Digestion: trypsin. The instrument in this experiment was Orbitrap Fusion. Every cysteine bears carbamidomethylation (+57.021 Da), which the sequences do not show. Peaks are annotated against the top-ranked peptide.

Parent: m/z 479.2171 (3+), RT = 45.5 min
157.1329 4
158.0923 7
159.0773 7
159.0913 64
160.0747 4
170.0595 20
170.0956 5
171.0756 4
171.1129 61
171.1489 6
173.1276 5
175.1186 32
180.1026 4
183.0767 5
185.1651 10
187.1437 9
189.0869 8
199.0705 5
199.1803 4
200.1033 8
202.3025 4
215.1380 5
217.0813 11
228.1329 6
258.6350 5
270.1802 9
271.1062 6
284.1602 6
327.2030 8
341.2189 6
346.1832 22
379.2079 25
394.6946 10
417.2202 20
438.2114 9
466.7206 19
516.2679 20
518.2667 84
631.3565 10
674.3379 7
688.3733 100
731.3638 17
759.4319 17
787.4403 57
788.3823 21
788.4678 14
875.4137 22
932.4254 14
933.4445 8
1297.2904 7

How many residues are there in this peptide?
Residue count: 14.

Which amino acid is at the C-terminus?
R = arginine.

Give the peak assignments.
175.1186 is y1 +R; 379.2079 is y3 +GF; 516.2679 is y4 +H; 258.6350 is y4(2+); 674.3379 is y6 +GT; 731.3638 is y7 +G; 788.3823 is y8 +G; 394.6946 is y8(2+); 875.4137 is y9 +S; 438.2114 is y9(2+); 932.4254 is y10 +G; 466.7206 is y10(2+); 158.0923 is y1-17; 159.0913 is imm W

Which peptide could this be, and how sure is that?
WTDTGSGGGTHGFR - 0.99